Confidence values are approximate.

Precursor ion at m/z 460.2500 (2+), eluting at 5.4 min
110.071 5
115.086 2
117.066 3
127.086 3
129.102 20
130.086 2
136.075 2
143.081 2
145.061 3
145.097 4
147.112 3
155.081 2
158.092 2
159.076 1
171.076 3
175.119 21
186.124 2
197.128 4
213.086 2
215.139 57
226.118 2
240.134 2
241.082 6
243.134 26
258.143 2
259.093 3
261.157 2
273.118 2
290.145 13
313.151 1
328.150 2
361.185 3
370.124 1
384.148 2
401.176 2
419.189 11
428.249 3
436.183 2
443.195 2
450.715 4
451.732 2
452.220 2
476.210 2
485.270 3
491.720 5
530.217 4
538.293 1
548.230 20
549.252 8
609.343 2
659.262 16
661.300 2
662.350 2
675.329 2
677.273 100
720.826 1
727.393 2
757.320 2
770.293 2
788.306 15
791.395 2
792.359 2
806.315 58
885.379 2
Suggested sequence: not identified
Precursor neutral mass: 918.485 Da

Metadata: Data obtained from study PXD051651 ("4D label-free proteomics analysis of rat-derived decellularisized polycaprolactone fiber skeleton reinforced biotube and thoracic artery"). The sample was obtained from Rattus norvegicus. Experimental condition: material: decellularized polycaprolactone fiber reinforced biotube. Proteins were digested with trypsin. For these measurements the instrument was Orbitrap Fusion and fragmentation was done by HCD.